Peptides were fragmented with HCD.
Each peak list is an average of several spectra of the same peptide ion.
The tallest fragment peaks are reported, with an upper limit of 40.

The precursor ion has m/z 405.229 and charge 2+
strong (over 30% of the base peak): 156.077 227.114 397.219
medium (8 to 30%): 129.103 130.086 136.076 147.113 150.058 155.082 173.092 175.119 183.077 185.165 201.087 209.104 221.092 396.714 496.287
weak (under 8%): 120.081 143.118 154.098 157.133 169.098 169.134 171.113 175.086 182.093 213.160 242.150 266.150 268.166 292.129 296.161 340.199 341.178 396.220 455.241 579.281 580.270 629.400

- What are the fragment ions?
  - y1 +H, 156.08
- y2 +A, 227.11
- y3 +L, 340.20
- y4 +G, 397.22
- y5 +V, 496.29
- b2 +EA, 201.09
- y2-H2O, 209.10
- b2-H2O, 183.08
- b3-H2O, 296.16
- a2, 173.09
- precursor-H2O^2+, 396.22
- precursor-NH3^2+, 396.71
- internal-GL-CO, 143.12
- internal-GL, 171.11
- internal-LV-CO, 185.17
- internal-LV, 213.16
- internal-GLA, 242.15

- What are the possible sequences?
  EALVGLAH
ID confidence: 99%

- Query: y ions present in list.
  y1, y2, y3, y4 and y5.

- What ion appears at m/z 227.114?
  The ion y2 gives the peak at m/z 227.114; it corresponds to the last 2 residues (AH), charge 1+.